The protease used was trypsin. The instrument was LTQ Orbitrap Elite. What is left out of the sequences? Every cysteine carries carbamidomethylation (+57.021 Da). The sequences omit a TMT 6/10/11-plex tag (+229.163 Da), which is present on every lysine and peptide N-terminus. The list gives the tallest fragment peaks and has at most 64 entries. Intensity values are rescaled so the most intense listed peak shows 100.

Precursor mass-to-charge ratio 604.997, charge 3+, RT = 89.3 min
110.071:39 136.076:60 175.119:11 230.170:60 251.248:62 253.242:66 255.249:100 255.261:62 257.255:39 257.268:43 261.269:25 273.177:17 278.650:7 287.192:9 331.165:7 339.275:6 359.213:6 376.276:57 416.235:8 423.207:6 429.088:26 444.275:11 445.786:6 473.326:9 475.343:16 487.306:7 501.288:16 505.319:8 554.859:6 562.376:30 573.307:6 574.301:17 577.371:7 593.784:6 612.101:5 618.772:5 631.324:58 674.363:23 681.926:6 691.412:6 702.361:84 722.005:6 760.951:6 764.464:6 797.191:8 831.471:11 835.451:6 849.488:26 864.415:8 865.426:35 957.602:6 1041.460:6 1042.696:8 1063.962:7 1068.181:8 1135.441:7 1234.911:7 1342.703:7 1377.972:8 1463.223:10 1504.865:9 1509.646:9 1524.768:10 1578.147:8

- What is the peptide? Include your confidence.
  DASAGAYVGTESVK [99%]

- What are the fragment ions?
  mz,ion
136.08,immonium Y
230.17,whole tag
273.18,y3-NH3++
376.28,y1
416.24,b2
475.34,y2
562.38,y3
574.30,b4
631.32,b5
674.36,a6
691.41,y4
702.36,b6
831.47,y6-H2O
849.49,y6
865.43,b7

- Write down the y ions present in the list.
  y1, y2, y3, y4 and y6.

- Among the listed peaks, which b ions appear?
  b2, b4, b5, b6 and b7.

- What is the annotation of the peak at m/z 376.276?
  The peak at m/z 376.276 is y1: the last residue (K), charge 1+.